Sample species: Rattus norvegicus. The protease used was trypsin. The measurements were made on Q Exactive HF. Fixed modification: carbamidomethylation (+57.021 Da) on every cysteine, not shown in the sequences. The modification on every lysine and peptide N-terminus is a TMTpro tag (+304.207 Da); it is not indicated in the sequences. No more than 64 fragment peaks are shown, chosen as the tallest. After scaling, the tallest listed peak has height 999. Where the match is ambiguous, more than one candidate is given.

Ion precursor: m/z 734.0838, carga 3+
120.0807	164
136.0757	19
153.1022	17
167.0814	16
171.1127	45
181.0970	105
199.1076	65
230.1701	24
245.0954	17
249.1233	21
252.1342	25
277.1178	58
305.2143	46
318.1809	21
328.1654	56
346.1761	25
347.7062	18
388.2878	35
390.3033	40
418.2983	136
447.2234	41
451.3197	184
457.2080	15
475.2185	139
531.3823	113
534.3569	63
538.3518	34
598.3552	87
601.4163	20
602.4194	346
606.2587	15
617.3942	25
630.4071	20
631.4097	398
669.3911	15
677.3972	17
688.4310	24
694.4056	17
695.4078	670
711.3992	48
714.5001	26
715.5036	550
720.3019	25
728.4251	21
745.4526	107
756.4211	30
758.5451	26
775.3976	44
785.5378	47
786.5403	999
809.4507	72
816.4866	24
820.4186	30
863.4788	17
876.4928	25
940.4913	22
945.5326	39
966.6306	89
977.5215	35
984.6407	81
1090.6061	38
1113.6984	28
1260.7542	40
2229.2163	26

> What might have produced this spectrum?
ILALAPTFEMNPM(ox)K (99%)

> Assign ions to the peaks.
451.3197 = y1; 598.3552 = y2; 695.4078 = y3; 809.4507 = y4; 940.4913 = y5; 418.2983 = b1; 531.3823 = b2; 602.4194 = b3; 715.5036 = b4; 786.5403 = b5; 984.6407 = b7; 1260.7542 = b9; 534.3569 = y2-CH4SO; 631.4097 = y3-CH4SO; 677.3972 = y3-H2O; 745.4526 = y4-CH4SO; 876.4928 = y5-CH4SO; 966.6306 = b7-H2O; 1113.6984 = b8-H2O; 390.3033 = a1; 758.5451 = a5; 171.1127 = int(PT-CO); 181.0970 = int(PT-H2O); 199.1076 = int(PT); 245.0954 = int(PM(ox)); 249.1233 = int(TF); 277.1178 = int(FE); 328.1654 = int(PTF-H2O); 346.1761 = int(PTF); 475.2185 = int(PTFE); 606.2587 = int(PTFEM); 720.3019 = int(PTFEMN); 120.0807 = imm(F); 305.2143 = whole tag

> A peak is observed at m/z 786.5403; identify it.
m/z 786.5403 represents b5, namely the first 5 residues (ILALA), charge 1+.

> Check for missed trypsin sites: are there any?
The peptide contains none.

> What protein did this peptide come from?
Contactin-1 (Cntn1, Q63198), residues 408 to 421.

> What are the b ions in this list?
b1, b2, b3, b4, b5, b7 and b9.